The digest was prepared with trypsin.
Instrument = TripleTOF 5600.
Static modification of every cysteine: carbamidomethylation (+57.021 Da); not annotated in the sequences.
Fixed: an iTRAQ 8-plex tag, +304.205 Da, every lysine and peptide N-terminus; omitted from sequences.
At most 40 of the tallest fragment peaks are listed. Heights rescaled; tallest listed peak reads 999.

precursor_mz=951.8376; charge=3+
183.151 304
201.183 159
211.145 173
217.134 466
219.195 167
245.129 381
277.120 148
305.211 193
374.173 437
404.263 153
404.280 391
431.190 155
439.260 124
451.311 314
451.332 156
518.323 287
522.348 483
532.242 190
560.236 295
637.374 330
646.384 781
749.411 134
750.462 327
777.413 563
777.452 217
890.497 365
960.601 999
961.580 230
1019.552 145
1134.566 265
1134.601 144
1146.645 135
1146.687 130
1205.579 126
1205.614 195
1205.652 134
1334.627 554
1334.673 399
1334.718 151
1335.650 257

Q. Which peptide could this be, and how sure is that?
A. VNQMIEDAEPFEGEPLLDAK
Certainty: confident

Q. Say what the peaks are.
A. 183.151 PL-CO internal | 211.145 PL internal | 217.134 PF-CO internal | 245.129 PF internal | 277.120 FE internal | 305.211 tag ion | 374.173 MIE internal | 404.280 b1 | 431.190 PFEG internal | 451.311 y1 | 518.323 b2 | 522.348 y2 | 560.236 PFEGE internal | 637.374 y3 | 646.384 b3 | 750.462 y4 | 777.413 b4 | 890.497 b5 | 960.601 y6 | 1019.552 b6 | 1134.566 b7 | 1146.687 y8 | 1205.614 b8 | 1334.673 b9

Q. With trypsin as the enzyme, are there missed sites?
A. Zero.